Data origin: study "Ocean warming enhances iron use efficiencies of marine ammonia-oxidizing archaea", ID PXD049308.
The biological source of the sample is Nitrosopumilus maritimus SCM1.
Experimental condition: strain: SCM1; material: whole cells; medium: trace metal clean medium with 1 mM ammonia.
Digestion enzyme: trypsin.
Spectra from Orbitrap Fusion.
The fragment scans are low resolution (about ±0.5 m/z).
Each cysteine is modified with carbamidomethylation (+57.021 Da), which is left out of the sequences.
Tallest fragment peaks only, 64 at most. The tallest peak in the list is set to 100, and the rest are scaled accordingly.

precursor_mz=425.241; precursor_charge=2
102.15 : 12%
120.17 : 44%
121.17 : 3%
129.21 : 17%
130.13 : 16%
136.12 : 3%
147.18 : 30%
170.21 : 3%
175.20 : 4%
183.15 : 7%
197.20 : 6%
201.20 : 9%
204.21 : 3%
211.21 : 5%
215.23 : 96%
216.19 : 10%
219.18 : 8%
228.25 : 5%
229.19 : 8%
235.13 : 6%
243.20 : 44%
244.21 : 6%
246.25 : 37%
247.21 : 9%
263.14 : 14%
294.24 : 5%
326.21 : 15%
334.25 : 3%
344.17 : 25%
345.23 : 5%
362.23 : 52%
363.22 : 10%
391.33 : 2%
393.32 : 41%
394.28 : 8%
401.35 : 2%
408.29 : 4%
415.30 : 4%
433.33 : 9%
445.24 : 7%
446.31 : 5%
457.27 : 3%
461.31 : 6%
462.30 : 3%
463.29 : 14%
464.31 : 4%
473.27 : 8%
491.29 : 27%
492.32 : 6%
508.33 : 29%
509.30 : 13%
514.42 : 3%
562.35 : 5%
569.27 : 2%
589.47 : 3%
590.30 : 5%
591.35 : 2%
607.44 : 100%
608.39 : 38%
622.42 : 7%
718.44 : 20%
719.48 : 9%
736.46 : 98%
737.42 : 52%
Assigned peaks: 147.18 is y1 +K, 246.25 is y2 +V, 393.32 is y3 +F, 508.33 is y4 +D, 607.44 is y5 +V, 736.46 is y6 +E, 243.20 is b2 +IE, 457.27 is b4 +VD, 129.21 is y1-H2O, 228.25 is y2-H2O, 229.19 is y2-NH3, 491.29 is y4-NH3, 589.47 is y5-H2O, 590.30 is y5-NH3, 718.44 is y6-H2O, 215.23 is a2, 120.17 is F immonium, 394.28 is y3 13C, 492.32 is y4-NH3 13C, 509.30 is y4 13C, 591.35 is y5-NH3 13C, 608.39 is y5 13C, 719.48 is y6-H2O 13C, 737.42 is y6 13C
Proposed peptides:
#1 IEVDFVK - 0.99
Molecular formula: C40H64N8O12
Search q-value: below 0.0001
From protein: NADH dehydrogenase (Ubiquinone) 30 kDa subunit (Nmar_0278, A9A346)
Organism: Nitrosopumilus maritimus
Observed mass: 848.467 Da
Residues whose order the peaks leave open: none